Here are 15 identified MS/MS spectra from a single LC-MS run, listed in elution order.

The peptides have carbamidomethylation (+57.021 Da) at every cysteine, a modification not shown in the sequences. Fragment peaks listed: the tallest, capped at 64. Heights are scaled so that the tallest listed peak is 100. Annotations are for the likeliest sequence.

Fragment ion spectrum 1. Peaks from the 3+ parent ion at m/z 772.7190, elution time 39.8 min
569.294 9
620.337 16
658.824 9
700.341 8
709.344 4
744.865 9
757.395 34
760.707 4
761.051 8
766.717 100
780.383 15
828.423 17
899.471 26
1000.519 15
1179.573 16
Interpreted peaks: 569.294 [y(11)++], 620.337 [y(6)], 658.824 [b(12)++], 700.341 [b(13)-H2O++], 709.344 [b(13)++], 744.865 [b(14)++], 757.395 [y(7)], 766.717 [parent-H2O+++], 780.383 [b(15)++], 828.423 [y(8)], 899.471 [y(9)], 1000.519 [y(10)], 1179.573 [b(11)]
Leading candidate: EVALHRGESAEHTAAHTTATAR - 0.90
Calculated mass: 2315.1367 Da | Bonds covered: 6 of 21

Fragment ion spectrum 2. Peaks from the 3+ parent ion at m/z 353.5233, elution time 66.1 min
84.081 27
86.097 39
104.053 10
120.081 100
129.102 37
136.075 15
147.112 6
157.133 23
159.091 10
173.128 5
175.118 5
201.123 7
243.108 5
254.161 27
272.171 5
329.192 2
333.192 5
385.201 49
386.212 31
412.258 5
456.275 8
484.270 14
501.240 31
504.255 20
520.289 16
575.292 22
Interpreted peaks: 84.081 [immonium K-NH3], 104.053 [immonium M], 129.102 [y(1)-H2O], 147.112 [y(1)], 159.091 [immonium W], 243.108 [internal AGN], 254.161 [b(2)], 333.192 [y(2)], 385.201 [b(3)], 456.275 [a(4)], 484.270 [b(4)], 504.255 [y(4)], 575.292 [y(5)]
Leading candidate: RPMVAGNWK - 0.99
Calculated mass: 1057.5491 Da | Bonds covered: 6 of 8

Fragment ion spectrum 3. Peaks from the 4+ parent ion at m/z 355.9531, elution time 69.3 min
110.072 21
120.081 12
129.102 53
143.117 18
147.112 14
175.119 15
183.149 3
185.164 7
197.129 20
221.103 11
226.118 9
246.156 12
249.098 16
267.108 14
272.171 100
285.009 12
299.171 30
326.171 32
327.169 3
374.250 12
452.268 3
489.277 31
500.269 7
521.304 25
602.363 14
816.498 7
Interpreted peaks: 110.072 [immonium H], 175.119 [y(1)], 246.156 [y(2)], 327.169 [internal PQT], 374.250 [y(3)], 489.277 [y(4)], 521.304 [y(9)++], 602.363 [y(5)], 816.498 [y(7)]
Leading candidate: IEHPQTLIDKAR - 0.99
Calculated mass: 1419.7834 Da | Bonds covered: 7 of 11

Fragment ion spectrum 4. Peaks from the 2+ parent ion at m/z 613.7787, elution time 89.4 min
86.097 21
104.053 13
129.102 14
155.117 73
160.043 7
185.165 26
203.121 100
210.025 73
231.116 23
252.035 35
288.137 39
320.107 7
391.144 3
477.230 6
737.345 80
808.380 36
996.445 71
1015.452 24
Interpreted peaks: 104.053 [immonium M], 129.102 [y(1)-H2O], 203.121 [a(2)], 231.116 [b(2)], 288.137 [b(3)], 320.107 [internal MGM], 391.144 [internal MGMA], 477.230 [y(5)], 737.345 [y(7)], 808.380 [y(8)], 996.445 [y(10)]
Leading candidate: VMGMAPYGDASK - 0.90
Calculated mass: 1225.5471 Da | Bonds covered: 5 of 11

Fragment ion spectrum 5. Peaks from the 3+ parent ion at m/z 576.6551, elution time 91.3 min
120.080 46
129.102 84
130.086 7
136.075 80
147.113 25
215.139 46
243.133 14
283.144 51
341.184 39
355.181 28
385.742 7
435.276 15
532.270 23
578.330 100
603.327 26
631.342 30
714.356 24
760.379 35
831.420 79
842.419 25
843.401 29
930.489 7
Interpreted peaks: 129.102 [y(1)-H2O], 130.086 [y(1)-NH3], 147.113 [y(1)], 215.139 [a(2)], 243.133 [b(2)], 532.270 [y(5)], 631.342 [y(6)], 760.379 [y(7)], 831.420 [y(8)], 930.489 [y(9)]
Leading candidate: LEDKKAIVAEVNEAAK - 0.90
Calculated mass: 1726.9465 Da | Bonds covered: 7 of 15

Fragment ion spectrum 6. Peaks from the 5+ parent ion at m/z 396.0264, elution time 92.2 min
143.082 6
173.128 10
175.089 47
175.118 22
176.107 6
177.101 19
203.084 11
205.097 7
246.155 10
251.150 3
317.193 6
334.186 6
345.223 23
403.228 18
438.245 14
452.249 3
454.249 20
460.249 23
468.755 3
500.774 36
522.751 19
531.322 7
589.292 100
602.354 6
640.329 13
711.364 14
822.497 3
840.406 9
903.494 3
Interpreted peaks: 175.118 [y(1)], 334.186 [y(9)+++], 403.228 [y(3)], 438.245 [b(4)-NH3], 452.249 [y(8)++], 500.774 [y(9)++], 531.322 [y(4)], 602.354 [y(5)], 822.497 [b(8)-NH3], 903.494 [y(8)]
Leading candidate: QLRGASLLHPSDVAKVER - 0.90
Calculated mass: 1975.0963 Da | Bonds covered: 6 of 17

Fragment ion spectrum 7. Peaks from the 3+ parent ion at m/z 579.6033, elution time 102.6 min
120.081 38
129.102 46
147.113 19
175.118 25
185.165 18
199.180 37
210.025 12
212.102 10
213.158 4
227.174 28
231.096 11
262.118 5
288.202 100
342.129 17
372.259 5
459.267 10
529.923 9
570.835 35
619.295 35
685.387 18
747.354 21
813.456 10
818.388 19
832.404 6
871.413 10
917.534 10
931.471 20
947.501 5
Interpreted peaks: 120.081 [immonium F], 175.118 [y(1)], 262.118 [b(2)], 459.267 [y(4)], 619.295 [y(5)], 747.354 [y(6)], 818.388 [y(7)]
Leading candidate: FNALEDTQAQCANVR - 0.90
Calculated mass: 1735.7948 Da | Bonds covered: 6 of 14

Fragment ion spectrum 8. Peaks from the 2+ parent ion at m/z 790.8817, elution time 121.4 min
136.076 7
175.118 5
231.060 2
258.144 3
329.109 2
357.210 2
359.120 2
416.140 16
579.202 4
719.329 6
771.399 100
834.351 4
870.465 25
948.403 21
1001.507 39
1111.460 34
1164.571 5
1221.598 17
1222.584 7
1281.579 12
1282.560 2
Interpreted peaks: 136.076 [immonium Y], 175.118 [y(1)], 258.144 [internal SLG], 357.210 [b(4)], 719.329 [y(6)], 834.351 [y(7)], 948.403 [y(8)], 1111.460 [y(9)], 1281.579 [y(11)]
Leading candidate: VSLGLYNDSDDVQR - 0.99
Calculated mass: 1579.7478 Da | Bonds covered: 7 of 13
Likely co-fragmented peptide: DDQGYMVPAEEVAR, 2+, precursor 790.36. Ions: 231.060 [b(2)], 359.120 [b(3)], 416.140 [b(4)], 579.202 [b(5)], 771.399 [y(7)], 870.465 [y(8)], 1001.507 [y(9)], 1164.571 [y(10)]

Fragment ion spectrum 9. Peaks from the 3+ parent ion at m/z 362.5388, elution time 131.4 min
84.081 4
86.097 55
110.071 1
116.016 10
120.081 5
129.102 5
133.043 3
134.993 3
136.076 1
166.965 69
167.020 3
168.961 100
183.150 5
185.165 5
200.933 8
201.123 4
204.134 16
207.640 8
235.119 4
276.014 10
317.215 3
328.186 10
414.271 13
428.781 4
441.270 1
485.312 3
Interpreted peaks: 84.081 [immonium K-NH3], 86.097 [immonium L/I], 129.102 [y(1)-H2O], 133.043 [immonium C(cam)], 185.165 [a(2)], 204.134 [y(2)], 207.640 [y(4)++], 317.215 [y(3)], 328.186 [b(3)], 414.271 [y(4)], 441.270 [b(4)], 485.312 [y(5)]
Leading candidate: VIDLCAPIGK - 0.99
Calculated mass: 1084.5951 Da | Bonds covered: 6 of 9

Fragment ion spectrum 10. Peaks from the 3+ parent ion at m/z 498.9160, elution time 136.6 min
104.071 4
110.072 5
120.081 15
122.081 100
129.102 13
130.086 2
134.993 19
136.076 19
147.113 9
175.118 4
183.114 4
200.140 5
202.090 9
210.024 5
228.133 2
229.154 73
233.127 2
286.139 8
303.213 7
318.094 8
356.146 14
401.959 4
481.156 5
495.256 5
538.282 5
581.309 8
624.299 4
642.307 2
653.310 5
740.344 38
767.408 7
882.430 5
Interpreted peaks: 129.102 [y(1)-H2O], 130.086 [y(1)-NH3], 136.076 [immonium Y], 147.113 [y(1)], 200.140 [a(2)], 228.133 [b(2)], 286.139 [internal IGD], 318.094 [internal SDD], 481.156 [internal SDDY], 495.256 [b(5)-H2O], 538.282 [y(4)], 624.299 [b(6)-H2O], 642.307 [b(6)], 653.310 [y(5)], 740.344 [y(6)]
Leading candidate: QVIGDEISDDYIK - 0.99
Calculated mass: 1493.7250 Da | Bonds covered: 6 of 12

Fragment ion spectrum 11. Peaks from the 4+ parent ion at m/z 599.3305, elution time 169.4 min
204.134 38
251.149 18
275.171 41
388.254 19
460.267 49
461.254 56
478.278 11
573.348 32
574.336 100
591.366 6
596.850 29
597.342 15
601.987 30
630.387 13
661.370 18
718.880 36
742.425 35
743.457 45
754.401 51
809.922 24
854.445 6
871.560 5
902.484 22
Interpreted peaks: 204.134 [y(2)], 251.149 [internal IH], 275.171 [y(3)], 388.254 [y(4)], 460.267 [b(4)-H2O], 461.254 [b(4)-NH3], 478.278 [b(4)], 573.348 [b(5)-H2O], 574.336 [b(5)-NH3], 591.366 [b(5)], 596.850 [y(11)++], 601.987 [y(17)+++], 630.387 [y(6)], 661.370 [y(12)++], 718.880 [y(13)++], 742.425 [b(7)-NH3], 743.457 [y(7)], 754.401 [y(14)++], 809.922 [y(15)-NH3++], 871.560 [y(8)], 902.484 [y(17)++]
Leading candidate: QVIHLPAQADESAYKLEILAGK - 0.99
Calculated mass: 2393.2955 Da | Bonds covered: 12 of 21

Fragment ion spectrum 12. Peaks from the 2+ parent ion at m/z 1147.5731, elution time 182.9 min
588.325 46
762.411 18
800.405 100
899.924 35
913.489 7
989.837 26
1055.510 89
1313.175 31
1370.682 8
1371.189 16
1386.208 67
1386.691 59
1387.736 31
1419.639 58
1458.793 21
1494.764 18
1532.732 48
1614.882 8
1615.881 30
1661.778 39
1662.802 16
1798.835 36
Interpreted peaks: 588.325 [y(4)], 762.411 [b(7)], 800.405 [y(6)], 899.924 [y(15)++], 913.489 [y(7)], 1055.510 [y(18)++], 1419.639 [y(12)], 1532.732 [y(13)], 1661.778 [y(14)], 1798.835 [y(15)]
Leading candidate: LAPTIHELGCSAMLPDWQVR - 0.90
Calculated mass: 2293.1347 Da | Bonds covered: 8 of 19

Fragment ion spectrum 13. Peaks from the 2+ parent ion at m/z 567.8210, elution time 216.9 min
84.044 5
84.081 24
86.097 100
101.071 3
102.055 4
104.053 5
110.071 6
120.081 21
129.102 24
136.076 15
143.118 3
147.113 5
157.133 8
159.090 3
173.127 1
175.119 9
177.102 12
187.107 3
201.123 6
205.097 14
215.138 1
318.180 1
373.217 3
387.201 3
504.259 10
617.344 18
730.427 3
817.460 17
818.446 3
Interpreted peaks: 86.097 [immonium L/I], 104.053 [immonium M], 120.081 [immonium F], 173.127 [internal LS-CO], 175.119 [y(1)], 177.102 [a(2)], 201.123 [internal LS], 205.097 [b(2)], 318.180 [b(3)], 373.217 [y(3)], 387.201 [b(4)-H2O], 504.259 [y(4)], 617.344 [y(5)], 730.427 [y(6)], 817.460 [y(7)]
Leading candidate: GFLSILMTPR - 0.99
Calculated mass: 1133.6267 Da | Bonds covered: 7 of 9

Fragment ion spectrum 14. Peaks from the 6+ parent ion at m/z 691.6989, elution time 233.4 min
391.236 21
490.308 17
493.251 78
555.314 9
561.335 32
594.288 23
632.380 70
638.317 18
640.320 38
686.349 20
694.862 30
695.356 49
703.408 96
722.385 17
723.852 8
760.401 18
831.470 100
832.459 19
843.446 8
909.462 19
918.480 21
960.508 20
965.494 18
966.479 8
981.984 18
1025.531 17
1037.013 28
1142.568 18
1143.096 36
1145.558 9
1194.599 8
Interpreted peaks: 391.236 [y(3)], 490.308 [y(4)], 493.251 [b(6)], 561.335 [y(5)], 632.380 [y(6)], 703.408 [y(7)], 723.852 [b(15)++], 760.401 [b(9)], 831.470 [y(8)], 960.508 [y(9)], 1142.568 [b(23)++], 1194.599 [y(11)]
Leading candidate: VAHAGGPLGAYSEVHTLPEANLVKLPDTISFEQAAAVMLK - 0.90
Calculated mass: 4144.1667 Da | Bonds covered: 12 of 39

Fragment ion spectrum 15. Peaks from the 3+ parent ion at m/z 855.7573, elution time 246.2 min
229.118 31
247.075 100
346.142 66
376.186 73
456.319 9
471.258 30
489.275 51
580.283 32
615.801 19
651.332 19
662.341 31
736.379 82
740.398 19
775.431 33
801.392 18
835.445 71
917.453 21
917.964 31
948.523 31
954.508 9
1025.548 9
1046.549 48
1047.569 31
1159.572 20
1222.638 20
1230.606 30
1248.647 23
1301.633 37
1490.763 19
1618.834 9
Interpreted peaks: 229.118 [internal LD], 247.075 [b(2)], 346.142 [b(3)], 736.379 [y(6)], 801.392 [b(8)-H2O], 835.445 [y(7)], 917.453 [y(16)++], 948.523 [y(8)], 1230.606 [y(11)-H2O], 1248.647 [y(11)], 1490.763 [y(13)], 1618.834 [y(14)]
Leading candidate: MDVATTISQQELDNALVAFAHYK - 0.90
Calculated mass: 2564.2581 Da | Bonds covered: 9 of 22

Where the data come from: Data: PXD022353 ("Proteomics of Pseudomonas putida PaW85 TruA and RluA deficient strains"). Sample: Pseudomonas putida KT2440. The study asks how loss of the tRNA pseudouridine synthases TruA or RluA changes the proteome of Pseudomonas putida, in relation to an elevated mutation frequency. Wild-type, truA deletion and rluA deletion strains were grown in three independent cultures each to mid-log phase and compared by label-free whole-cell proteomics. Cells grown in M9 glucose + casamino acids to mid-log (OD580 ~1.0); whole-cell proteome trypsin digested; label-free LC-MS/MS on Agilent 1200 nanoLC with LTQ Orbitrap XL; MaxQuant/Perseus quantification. Experimental condition: strain: PaW85 (KT2440 isogenic); material: whole cells; genotype: truA deletion; medium: M9 glucose + casamino acids; time: mid-log phase. Digested with trypsin. Instrument: LTQ Orbitrap XL.